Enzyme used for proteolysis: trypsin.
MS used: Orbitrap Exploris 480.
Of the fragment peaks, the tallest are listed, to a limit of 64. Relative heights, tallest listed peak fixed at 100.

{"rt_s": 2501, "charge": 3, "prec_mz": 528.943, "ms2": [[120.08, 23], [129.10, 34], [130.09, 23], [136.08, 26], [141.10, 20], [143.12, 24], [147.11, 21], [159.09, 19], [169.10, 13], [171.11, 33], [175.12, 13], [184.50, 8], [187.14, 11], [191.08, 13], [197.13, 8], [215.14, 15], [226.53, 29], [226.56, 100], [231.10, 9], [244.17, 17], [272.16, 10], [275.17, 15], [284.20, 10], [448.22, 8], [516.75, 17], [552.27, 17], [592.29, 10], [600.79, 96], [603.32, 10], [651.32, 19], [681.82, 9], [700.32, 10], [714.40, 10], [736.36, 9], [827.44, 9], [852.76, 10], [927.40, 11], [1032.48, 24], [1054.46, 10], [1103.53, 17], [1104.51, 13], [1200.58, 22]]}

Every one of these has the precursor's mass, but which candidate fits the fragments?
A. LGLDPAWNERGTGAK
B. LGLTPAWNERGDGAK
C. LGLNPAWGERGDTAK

Option B. Matched b and y fragment ions: 6 for A, 13 for B and 5 for C.

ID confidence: 0.99
Marked peaks: {"y11^2": 600.79, "y1-H2O": 129.10, "b2": 171.11, "y9": 1032.48, "a2": 143.12, "y1-NH3": 130.09, "y11": 1200.58, "y1": 147.11, "internal PA-CO": 141.10, "y12^2": 651.32, "immonium W": 159.09, "y9^2": 516.75, "y10^2": 552.27, "y10": 1103.53, "y3": 275.17, "internal LT": 215.14, "internal PA": 169.10, "internal LT-CO": 187.14, "internal GLT": 272.16, "y11-NH3^2": 592.29, "b3": 284.20, "y6": 603.32, "y14^2": 736.36, "internal LT-H2O": 197.13}